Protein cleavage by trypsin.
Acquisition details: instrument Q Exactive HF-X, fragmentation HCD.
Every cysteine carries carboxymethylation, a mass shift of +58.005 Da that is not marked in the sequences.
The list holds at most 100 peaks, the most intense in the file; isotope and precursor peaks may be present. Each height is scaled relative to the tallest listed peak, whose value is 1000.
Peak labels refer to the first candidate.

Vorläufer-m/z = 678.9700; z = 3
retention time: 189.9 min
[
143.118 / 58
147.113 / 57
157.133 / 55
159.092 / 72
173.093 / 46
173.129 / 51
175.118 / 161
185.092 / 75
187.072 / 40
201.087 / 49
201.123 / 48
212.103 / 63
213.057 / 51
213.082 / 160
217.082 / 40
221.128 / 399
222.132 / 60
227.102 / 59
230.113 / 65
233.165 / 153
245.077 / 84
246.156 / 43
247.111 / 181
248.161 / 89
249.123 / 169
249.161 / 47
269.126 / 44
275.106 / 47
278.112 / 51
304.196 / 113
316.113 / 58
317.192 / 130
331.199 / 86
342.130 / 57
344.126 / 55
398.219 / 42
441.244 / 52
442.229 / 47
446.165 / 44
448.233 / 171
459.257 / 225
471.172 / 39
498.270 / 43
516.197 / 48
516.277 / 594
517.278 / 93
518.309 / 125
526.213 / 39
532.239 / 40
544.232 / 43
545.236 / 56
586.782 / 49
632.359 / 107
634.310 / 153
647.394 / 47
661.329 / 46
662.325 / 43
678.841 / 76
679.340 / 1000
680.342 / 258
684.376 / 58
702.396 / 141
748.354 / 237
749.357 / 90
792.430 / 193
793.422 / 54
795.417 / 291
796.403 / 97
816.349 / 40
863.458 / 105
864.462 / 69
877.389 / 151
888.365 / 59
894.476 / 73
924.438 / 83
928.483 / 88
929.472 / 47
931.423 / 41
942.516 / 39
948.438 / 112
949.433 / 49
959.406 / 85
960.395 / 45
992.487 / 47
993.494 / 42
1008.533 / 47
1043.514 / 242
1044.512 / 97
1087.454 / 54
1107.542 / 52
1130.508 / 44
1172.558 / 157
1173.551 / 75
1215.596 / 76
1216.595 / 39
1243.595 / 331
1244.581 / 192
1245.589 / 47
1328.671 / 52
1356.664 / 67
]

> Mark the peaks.
159.092 (immonium W), 175.118 (y1), 233.165 (a2), 246.156 (y2), 317.192 (y3), 398.219 (b3), 448.233 (y4), 544.232 (b8++), 634.310 (y5), 748.354 (y6), 749.357 (y6 isotope), 877.389 (y7), 948.438 (y8), 959.406 (b7), 1087.454 (b8)

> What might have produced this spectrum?
LFHRDCEQAENWMAAR (prob. 0.99)

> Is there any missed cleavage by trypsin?
missed=1; after R4.

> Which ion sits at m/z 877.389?
That peak, m/z 877.389, is y7: the last 7 residues (ENWMAAR), charge 1+.